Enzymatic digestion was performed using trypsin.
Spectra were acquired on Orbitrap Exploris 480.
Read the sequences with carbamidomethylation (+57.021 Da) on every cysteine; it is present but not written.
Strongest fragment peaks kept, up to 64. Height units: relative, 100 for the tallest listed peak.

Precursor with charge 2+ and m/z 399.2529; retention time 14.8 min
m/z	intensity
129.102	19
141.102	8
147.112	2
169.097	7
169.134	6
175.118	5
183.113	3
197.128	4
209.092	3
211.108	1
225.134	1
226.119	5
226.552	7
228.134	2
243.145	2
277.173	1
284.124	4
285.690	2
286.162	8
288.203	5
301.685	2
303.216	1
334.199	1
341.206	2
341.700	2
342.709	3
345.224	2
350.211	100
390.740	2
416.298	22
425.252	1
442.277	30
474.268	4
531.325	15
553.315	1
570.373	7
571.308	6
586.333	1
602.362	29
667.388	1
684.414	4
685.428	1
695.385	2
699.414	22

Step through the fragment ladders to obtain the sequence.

The precursor ion at m/z 399.2529 carries charge 2+, so its neutral mass is 796.491 Da.

y ions read from the C-terminal end; the starting point is water plus a proton (19.018):
y1 175.118: +156.100 = R
y3 345.224: +170.106 = maybe A + V, or G + L/I; order not shown
y4 442.277: +97.053 = P
y5 570.373: +128.096 = K
y6 684.414: +114.041 = N
Spacing between the final y ion and MH+: 113.08 = L/I

Combined: LNKP<gap 170.106>R. These steps give only the mass of each gap. Mass does not tell L from I, so L stands for either.

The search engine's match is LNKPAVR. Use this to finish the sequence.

170.106 = AV (calculated 170.106)
Calculated mass 796.492 Da; observed 796.491 Da.

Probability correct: 0.95
Ion assignments: y1 (175.12), b2-NH3 (211.11), b2 (228.13), y5-NH3 2+ (277.17), y5 2+ (285.69), y6-NH3 2+ (334.20), y6 2+ (342.71), y3 (345.22), parent-NH3 2+ (390.74), y4-NH3 (425.25), y4 (442.28), y5 (570.37), y6-NH3 (667.39), y6 (684.41)
Another precursor seems to contribute: VPADIRK (2+), giving y1 (147.11), b2 (197.13), y2 (303.22), y3 (416.30), y4 (531.33), y5 (602.36), y6 (699.41)